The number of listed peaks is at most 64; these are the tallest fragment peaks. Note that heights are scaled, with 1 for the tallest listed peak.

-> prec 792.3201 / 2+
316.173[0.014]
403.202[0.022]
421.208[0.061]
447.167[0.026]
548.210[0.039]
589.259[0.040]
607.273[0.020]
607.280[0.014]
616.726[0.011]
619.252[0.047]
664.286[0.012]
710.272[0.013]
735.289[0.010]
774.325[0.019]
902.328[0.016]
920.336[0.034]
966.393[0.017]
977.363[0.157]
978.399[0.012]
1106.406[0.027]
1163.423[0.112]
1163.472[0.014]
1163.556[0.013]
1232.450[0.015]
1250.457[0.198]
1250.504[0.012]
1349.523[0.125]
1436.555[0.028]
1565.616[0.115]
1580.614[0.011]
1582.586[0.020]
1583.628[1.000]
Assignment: FSVSGEGEGDATY[Phospho]GK (prob. 0.99)
Modified residues: phosphorylation on Y13
Formula: C64H95N16O29P
Theoretical neutral mass: 1582.6188 Da
Share of listed intensity explained: 88%
Cleavages seen: 10 of 14
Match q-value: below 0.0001
Protein's organism: Aequorea victoria
Measured neutral mass: 1582.626 Da
Order not shown by the fragments: E8-D10, Y13-K15
Peak identities:
316.173[0.014] [n/a]
403.202[0.022] [b4-H2O]
421.208[0.061] [b4]
447.167[0.026] [y3]
548.210[0.039] [y4]
589.259[0.040] [b6-H2O]
607.273[0.020] [b6]
607.280[0.014] [n/a]
616.726[0.011] [y12-H2O++]
619.252[0.047] [y5]
664.286[0.012] [b7]
710.272[0.013] [y14-NH3++]
735.289[0.010] [n/a]
774.325[0.019] [n/a]
902.328[0.016] [y8-H2O]
920.336[0.034] [y8]
966.393[0.017] [n/a]
977.363[0.157] [y9]
978.399[0.012] [n/a]
1106.406[0.027] [y10]
1163.423[0.112] [y11]
1163.472[0.014] [n/a]
1163.556[0.013] [n/a]
1232.450[0.015] [y12-H2O]
1250.457[0.198] [y12]
1250.504[0.012] [n/a]
1349.523[0.125] [y13]
1436.555[0.028] [y14]
1565.616[0.115] [n/a]
1580.614[0.011] [n/a]
1582.586[0.020] [n/a]
1583.628[1.000] [p]

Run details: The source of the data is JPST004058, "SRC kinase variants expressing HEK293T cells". Sample origin: Homo sapiens. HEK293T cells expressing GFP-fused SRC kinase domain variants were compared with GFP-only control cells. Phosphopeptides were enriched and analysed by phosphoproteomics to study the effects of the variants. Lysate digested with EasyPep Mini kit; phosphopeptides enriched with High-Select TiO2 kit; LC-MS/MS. Proteins were digested with trypsin.